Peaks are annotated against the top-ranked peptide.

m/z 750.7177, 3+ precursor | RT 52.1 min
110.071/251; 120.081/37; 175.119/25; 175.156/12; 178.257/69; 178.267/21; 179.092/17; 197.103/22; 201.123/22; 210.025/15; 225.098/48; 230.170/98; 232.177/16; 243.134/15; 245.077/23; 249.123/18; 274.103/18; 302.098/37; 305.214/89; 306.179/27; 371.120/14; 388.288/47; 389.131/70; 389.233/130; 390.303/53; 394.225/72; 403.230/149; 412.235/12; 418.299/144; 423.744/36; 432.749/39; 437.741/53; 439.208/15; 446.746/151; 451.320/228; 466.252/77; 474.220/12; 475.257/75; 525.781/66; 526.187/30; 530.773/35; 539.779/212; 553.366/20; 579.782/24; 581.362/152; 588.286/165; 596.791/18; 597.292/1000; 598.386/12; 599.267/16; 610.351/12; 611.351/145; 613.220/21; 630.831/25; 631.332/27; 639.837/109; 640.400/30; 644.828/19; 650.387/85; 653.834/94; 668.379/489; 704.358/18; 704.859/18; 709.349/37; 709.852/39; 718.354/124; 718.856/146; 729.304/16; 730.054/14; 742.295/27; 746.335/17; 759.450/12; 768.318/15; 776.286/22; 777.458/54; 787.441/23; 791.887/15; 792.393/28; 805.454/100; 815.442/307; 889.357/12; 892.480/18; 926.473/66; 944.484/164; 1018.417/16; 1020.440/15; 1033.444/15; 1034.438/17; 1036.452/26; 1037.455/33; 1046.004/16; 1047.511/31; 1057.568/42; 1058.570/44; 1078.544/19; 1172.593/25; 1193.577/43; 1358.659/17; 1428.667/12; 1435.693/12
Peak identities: {"b8²⁺": 597.292, "y3": 668.379, "y4": 815.442, "Imm-H": 110.071, "y1": 451.320, "b7²⁺": 539.779, "b8-H2O²⁺": 588.286, "y5": 944.484, "b2": 581.362, "b5²⁺": 446.746, "b4²⁺": 403.230, "b10²⁺ M+1": 718.856, "y2": 611.351, "b1": 418.299, "b10²⁺": 718.354, "b4": 805.454, "b9²⁺": 653.834, "intact tag": 305.214, "b3-H2O": 650.387, "b6-H2O²⁺": 466.252, "b6²⁺": 475.257, "b4-H2O²⁺": 394.225, "SGED internal": 389.131, "y5-H2O": 926.473, "a4": 777.458, "a1": 390.303, "b5-H2O²⁺": 437.741, "SH internal": 225.098, "y6 M+1": 1058.570, "b8": 1193.577, "y6": 1057.568, "b10-H2O²⁺ M+1": 709.852, "GED internal": 302.098, "b10-H2O²⁺": 709.349, "Imm-F": 120.081, "b7-H2O²⁺": 530.773, "a3": 640.400, "b11²⁺ M+1": 792.393, "y2²⁺": 306.179, "y7": 1172.593, "ED internal": 245.077, "b4-H2O": 787.441, "SH-CO internal": 197.103, "a2": 553.366, "b7": 1078.544, "b9-H2O²⁺": 644.828, "b5": 892.480, "SGE internal": 274.103, "y9": 1358.659, "b11²⁺": 791.887, "IE internal": 243.134, "b10": 1435.693, "y10-NH3": 1428.667}
Sequences that fit:
#1 [TMTpro]-IYSHSGEDIEFGC[Carbamidomethyl]K[TMTpro] (0.99)
Modified residues: a TMTpro tag on the N-terminus, carbamidomethylation on C13 and a TMTpro tag on K14 | Formula: C87[13C]14H154N20[15N]4O31S | Calculated monoisotopic mass: 2249.1284 Da | Mass error: +1.3 ppm | Bond coverage: 12 of 13 | Protein's organism: Mus musculus | Precursor neutral mass: 2249.131 Da | Residues the ladder does not order: S3-H4

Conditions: The biological source of the sample is Mus musculus. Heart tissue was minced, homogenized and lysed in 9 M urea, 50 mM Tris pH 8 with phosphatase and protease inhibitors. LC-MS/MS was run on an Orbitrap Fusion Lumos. The sample: material: heart. Protein digestion was performed with trypsin. Spectra were acquired by HCD fragmentation; the instrument was Orbitrap Fusion Lumos.